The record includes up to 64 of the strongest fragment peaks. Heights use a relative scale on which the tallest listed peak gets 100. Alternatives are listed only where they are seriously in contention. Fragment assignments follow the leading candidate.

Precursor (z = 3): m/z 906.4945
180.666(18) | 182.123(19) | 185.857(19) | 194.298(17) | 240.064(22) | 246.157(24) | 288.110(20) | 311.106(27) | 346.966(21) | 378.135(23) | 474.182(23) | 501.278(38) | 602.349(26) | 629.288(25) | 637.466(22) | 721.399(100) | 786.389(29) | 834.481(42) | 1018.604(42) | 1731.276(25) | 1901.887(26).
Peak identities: y(2) = 246.16; y(7) = 721.40; y(8) = 834.48; y(10) = 1018.60; b(2) = 311.11
Candidates:
* YM(ox)LPFEMFSIVLLVALLGAAYLAR, tentative, 55%
Neutral mass: 2716.462 Da

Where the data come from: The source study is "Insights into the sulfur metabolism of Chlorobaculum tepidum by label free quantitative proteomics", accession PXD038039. The sample originates from Chlorobaculum tepidum TLS. Sample conditions: material: whole cell lysate; time: 20 hours post incubation. Digestion of the proteins employed trypsin. Frag. method: HCD.